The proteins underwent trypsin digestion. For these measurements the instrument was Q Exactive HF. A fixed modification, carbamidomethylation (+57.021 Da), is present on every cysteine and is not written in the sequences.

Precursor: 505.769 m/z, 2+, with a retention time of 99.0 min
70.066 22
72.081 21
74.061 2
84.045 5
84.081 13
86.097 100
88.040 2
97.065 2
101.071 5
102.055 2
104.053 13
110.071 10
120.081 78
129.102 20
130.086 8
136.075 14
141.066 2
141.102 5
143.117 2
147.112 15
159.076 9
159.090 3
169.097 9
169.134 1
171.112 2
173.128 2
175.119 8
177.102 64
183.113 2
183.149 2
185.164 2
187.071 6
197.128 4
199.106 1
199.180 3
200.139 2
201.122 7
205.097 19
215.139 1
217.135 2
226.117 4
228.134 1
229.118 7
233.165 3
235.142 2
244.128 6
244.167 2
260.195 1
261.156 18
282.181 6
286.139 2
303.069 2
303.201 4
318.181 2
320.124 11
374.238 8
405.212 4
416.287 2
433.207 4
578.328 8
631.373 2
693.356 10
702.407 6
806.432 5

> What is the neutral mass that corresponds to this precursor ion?
The m/z less the proton mass (1.00728), all multiplied by 2, is 1009.523 Da.

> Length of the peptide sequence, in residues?
It has 9 residues.

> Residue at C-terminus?
That is lysine (K).

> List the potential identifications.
{"GFLDGFLNK": "99%"}

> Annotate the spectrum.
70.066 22 n/a
72.081 21 n/a
74.061 2 n/a
84.045 5 n/a
84.081 13 imm. K-NH3
86.097 100 imm. L/I
88.040 2 imm. D
97.065 2 n/a
101.071 5 n/a
102.055 2 n/a
104.053 13 n/a
110.071 10 n/a
120.081 78 imm. F
129.102 20 y1-H2O
130.086 8 y1-NH3
136.075 14 n/a
141.066 2 n/a
141.102 5 n/a
143.117 2 n/a
147.112 15 y1
159.076 9 n/a
159.090 3 n/a
169.097 9 n/a
169.134 1 n/a
171.112 2 n/a
173.128 2 n/a
175.119 8 n/a
177.102 64 a2
183.113 2 n/a
183.149 2 n/a
185.164 2 n/a
187.071 6 n/a
197.128 4 n/a
199.106 1 n/a
199.180 3 n/a
200.139 2 internal-LN-CO
201.122 7 internal-LD-CO
205.097 19 b2
215.139 1 n/a
217.135 2 n/a
226.117 4 n/a
228.134 1 internal-LN
229.118 7 internal-LD
233.165 3 n/a
235.142 2 n/a
244.128 6 y2-NH3
244.167 2 n/a
260.195 1 n/a
261.156 18 y2
282.181 6 n/a
286.139 2 internal-LDG
303.069 2 n/a
303.201 4 n/a
318.181 2 b3
320.124 11 internal-DGF
374.238 8 y3
405.212 4 a4
416.287 2 n/a
433.207 4 b4
578.328 8 y5
631.373 2 n/a
693.356 10 y6
702.407 6 n/a
806.432 5 y7

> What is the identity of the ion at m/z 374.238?
Peak at m/z 374.238, assigned y3: the last 3 residues (LNK), charge 1+.

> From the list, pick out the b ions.
b2, b3 and b4.

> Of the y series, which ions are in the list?
y1, y2, y3, y5, y6 and y7.

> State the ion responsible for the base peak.
The ion imm. L/I gives the peak at m/z 86.097; it corresponds to the immonium ion of leucine or isoleucine.